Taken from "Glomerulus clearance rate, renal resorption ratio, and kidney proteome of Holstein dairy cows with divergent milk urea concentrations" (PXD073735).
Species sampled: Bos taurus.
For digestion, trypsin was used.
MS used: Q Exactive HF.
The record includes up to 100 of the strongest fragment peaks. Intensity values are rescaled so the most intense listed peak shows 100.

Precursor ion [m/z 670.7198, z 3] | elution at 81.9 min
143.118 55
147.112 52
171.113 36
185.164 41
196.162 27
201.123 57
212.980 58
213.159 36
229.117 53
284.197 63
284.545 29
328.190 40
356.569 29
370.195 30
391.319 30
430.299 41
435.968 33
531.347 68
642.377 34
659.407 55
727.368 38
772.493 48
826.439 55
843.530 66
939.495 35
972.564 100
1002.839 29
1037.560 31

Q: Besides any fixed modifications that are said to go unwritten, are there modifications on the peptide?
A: No.

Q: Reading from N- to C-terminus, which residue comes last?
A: That is lysine (K).

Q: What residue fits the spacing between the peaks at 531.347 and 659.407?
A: The gap comes to 128.060. The residue that fits is glutamine (Q), residue mass 128.059.

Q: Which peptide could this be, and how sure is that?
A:
- GLLVDQEALVEALQTGLIK - very high

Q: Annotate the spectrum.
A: 143.118 is a2; 147.112 is y1; 171.113 is b2; 185.164 is int(LV-CO); 201.123 is int(VE-CO); 213.159 is int(LV); 229.117 is int(VE); 284.197 is b3; 430.299 is y4; 531.347 is y5; 642.377 is y6-NH3; 659.407 is y6; 772.493 is y7; 826.439 is b8; 843.530 is y8; 972.564 is y9

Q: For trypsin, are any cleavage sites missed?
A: Zero.

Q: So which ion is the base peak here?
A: The peak at m/z 972.564 is assigned to y9, which represents the last 9 residues (EALQTGLIK), charge 1+.